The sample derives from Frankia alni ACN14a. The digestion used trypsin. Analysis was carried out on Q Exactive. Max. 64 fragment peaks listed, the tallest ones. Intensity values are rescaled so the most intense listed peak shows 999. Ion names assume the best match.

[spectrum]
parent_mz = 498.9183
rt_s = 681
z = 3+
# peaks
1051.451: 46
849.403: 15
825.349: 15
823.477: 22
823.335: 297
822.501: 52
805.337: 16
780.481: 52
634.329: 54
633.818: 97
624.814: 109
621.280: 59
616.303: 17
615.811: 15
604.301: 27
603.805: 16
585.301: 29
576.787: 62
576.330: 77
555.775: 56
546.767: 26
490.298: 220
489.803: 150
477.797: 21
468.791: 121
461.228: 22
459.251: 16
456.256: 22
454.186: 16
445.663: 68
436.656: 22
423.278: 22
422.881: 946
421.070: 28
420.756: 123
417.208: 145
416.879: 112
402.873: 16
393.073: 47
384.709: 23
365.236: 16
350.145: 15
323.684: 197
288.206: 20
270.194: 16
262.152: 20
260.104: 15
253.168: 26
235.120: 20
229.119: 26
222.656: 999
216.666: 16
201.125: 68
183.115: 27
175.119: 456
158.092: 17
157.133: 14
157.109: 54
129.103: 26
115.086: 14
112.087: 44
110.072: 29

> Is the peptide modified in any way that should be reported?
No modification to report.

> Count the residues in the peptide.
Length: 12 residues.

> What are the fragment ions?
175.119 y1; 222.656 y3^2; 323.684 y5^2; 459.251 y7^2; 585.301 y9^2; 633.818 y10^2; 422.881 y10^3; 461.228 y11^3; 229.119 b2; 1051.451 b9; 157.109 y1-H2O; 158.092 y1-NH3; 576.787 y9-NH3^2; 624.814 y10-H2O^2; 201.125 a2; 350.145 internal DPH; 110.072 H immonium; 112.087 R-NH3 immonium

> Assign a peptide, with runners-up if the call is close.
LDPHDRDSDLRR
Confidence in the match: 99%